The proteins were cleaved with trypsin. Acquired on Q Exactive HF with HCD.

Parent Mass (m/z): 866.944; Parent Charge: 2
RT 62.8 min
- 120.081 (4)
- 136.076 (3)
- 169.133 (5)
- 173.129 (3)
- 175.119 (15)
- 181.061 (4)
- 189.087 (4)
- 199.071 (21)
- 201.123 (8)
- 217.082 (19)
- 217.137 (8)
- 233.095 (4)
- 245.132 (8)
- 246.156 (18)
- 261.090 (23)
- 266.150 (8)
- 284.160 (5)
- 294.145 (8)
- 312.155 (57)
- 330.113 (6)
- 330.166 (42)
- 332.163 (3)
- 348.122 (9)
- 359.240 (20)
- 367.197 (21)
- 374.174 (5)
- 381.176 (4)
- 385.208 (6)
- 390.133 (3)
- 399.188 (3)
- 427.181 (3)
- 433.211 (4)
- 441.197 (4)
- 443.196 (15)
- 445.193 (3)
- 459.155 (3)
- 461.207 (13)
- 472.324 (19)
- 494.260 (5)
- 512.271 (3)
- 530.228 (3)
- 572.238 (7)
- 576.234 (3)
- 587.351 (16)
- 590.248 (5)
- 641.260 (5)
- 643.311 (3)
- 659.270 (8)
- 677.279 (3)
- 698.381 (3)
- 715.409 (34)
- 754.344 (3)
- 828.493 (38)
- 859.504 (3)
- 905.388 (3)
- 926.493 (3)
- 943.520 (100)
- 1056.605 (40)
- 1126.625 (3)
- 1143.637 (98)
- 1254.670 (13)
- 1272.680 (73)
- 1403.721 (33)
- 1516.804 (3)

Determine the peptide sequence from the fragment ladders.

In neutral form, the 2+ precursor at m/z 866.944 has a mass of 1731.873 Da.

y ions: C-terminus first, starting mass water plus a proton (19.018):
y1 175.119: +156.101 = R
y2 246.156: +71.037 = A
y3 359.240: +113.084 = L/I
y4 472.324: +113.084 = L/I
y5 587.351: +115.027 = D
y6 715.409: +128.058 = Q
y7 828.493: +113.084 = L/I
y8 943.520: +115.027 = D
y9 1056.605: +113.085 = L/I
y10 1143.637: +87.032 = S
y11 1272.680: +129.043 = E
y12 1403.721: +131.041 = M
y13 1516.804: +113.083 = L/I
Step from the final y ion to the whole peptide (MH+): 216.08 = a gap that fits D + T, or E + S (order open)

The b-ion series, read from the N-terminus, with a start of 1.007 (one proton):
b2 217.082: +216.075 = a gap that fits D + T, or E + S (order open)
b3 330.166: +113.084 = L/I
b4 461.207: +131.041 = M
b5 590.248: +129.041 = E
b6 677.279: +87.031 = S
b8 905.388: +228.109 = a gap that fits D + L/I, or E + V, or M + P (order open)

From these steps alone: [gap 216.075]LMESLDLQDLLAR. L = Leu or Ile.

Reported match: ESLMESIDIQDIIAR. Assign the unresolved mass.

- ES: calculated 216.075, observed 216.075
Total: 1731.871 Da calculated, 1731.873 Da from the precursor.

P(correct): 0.99
Ion assignments: 173.129 internal SL-CO | 175.119 y1 | 189.087 a2 | 199.071 b2-H2O | 201.123 internal SL | 217.082 b2 | 217.137 internal LM-CO | 233.095 internal ME-CO | 245.132 internal LM | 246.156 y2 | 261.090 internal ME | 312.155 b3-H2O | 330.113 internal MES-H2O | 330.166 b3 | 332.163 internal SLM | 348.122 internal MES | 359.240 y3 | 374.174 internal LME | 433.211 a4 | 443.196 b4-H2O | 445.193 internal ESID | 461.207 b4 | 472.324 y4 | 572.238 b5-H2O | 587.351 y5 | 590.248 b5 | 659.270 b6-H2O | 677.279 b6 | 698.381 y6-NH3 | 715.409 y6 | 828.493 y7 | 905.388 b8 | 926.493 y8-NH3 | 943.520 y8 | 1056.605 y9 | 1143.637 y10 | 1254.670 y11-H2O | 1272.680 y11 | 1403.721 y12 | 1516.804 y13